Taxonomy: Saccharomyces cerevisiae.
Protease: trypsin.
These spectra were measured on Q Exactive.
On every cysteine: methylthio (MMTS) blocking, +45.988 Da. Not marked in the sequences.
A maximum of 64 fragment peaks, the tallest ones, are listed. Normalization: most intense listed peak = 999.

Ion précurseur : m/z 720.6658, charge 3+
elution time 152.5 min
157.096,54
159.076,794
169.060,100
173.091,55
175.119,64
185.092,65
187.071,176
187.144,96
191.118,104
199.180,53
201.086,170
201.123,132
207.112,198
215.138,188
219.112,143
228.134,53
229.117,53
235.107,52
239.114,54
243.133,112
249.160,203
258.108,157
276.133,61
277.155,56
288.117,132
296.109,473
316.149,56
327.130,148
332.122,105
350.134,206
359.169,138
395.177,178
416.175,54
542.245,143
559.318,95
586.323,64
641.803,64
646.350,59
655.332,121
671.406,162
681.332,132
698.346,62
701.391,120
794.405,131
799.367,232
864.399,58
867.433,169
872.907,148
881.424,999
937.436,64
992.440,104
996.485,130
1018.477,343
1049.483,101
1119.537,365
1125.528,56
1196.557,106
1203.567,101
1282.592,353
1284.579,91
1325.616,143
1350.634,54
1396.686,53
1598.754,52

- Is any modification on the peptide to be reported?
  None to report.

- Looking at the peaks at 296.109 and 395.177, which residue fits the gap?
  The peaks are 99.068 apart, matching valine (V) with residue mass 99.068.

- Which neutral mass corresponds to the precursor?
  Evaluating 3 × (m/z − 1.00728) gives 2158.976 Da.

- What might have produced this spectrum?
  SAEGAFSDIYTHPELFVCK
Confidence: 0.99
Next best: n/a

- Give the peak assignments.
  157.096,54 ?
159.076,794 b2
169.060,100 internal-EG-H2O
173.091,55 internal-AE-CO
175.119,64 ?
185.092,65 ?
187.071,176 internal-EG
187.144,96 ?
191.118,104 internal-AF-CO
199.180,53 ?
201.086,170 internal-AE
201.123,132 internal-DI-CO
207.112,198 internal-FS-CO
215.138,188 internal-EL-CO
219.112,143 internal-AF
228.134,53 ?
229.117,53 internal-DI
235.107,52 internal-FS
239.114,54 internal-TH
243.133,112 internal-EL
249.160,203 internal-IY-CO
258.108,157 internal-AEG
276.133,61 internal-GAF
277.155,56 internal-IY
288.117,132 b3
296.109,473 y2
316.149,56 internal-SDI
327.130,148 b4-H2O
332.122,105 internal-FSD-H2O
350.134,206 internal-FSD
359.169,138 ?
395.177,178 y3
416.175,54 b5
542.245,143 y4
559.318,95 ?
586.323,64 internal-PELFV
641.803,64 y10(2+)
646.350,59 ?
655.332,121 y5
671.406,162 ?
681.332,132 ?
698.346,62 y11(2+)
701.391,120 ?
794.405,131 ?
799.367,232 y13(2+)
864.399,58 y7-NH3
867.433,169 ?
872.907,148 y14(2+)
881.424,999 y7
937.436,64 ?
992.440,104 y17-H2O(2+)
996.485,130 ?
1018.477,343 y8
1049.483,101 ?
1119.537,365 y9
1125.528,56 ?
1196.557,106 ?
1203.567,101 ?
1282.592,353 y10
1284.579,91 ?
1325.616,143 ?
1350.634,54 ?
1396.686,53 ?
1598.754,52 ?